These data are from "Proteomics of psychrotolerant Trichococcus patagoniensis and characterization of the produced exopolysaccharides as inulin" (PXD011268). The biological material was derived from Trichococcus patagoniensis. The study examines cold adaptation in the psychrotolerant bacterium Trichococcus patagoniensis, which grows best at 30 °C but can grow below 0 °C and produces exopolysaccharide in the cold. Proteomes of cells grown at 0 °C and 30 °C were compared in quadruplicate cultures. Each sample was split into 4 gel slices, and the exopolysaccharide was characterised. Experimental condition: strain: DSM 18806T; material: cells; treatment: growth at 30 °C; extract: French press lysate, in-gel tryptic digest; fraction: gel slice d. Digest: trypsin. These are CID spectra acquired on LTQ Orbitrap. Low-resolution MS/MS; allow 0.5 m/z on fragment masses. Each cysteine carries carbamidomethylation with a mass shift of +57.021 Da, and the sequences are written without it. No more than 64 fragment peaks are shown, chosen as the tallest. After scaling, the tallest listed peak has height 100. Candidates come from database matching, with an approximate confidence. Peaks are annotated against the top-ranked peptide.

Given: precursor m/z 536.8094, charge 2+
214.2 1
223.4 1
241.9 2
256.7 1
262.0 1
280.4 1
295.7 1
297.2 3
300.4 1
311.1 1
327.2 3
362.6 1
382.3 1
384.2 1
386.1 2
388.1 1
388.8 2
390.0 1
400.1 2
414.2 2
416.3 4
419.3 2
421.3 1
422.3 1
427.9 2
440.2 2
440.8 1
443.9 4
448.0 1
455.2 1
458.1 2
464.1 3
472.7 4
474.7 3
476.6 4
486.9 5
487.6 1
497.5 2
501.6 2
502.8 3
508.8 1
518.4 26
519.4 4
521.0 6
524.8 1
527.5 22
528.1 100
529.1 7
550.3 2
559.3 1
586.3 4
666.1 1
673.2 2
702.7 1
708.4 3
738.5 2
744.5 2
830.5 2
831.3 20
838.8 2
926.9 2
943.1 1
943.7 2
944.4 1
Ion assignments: 831.3 -> y8; 416.3 -> y8++; 472.7 -> y9++ +I; 400.1 -> b4; 586.3 -> b6 +GE; 440.2 -> b5-NH3; 528.1 -> precursor-H2O++
Candidates, best first: {"QISAGELRAK": "98%"}
Modifications: none
Theoretical neutral mass: 1071.6037 Da
Error: +0.5 ppm
Backbone bonds with an ion: 4 of 9
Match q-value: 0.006
Taxon: Trichococcus patagoniensis
Order not shown by the fragments: S3-A4, G5-E6, L7-K10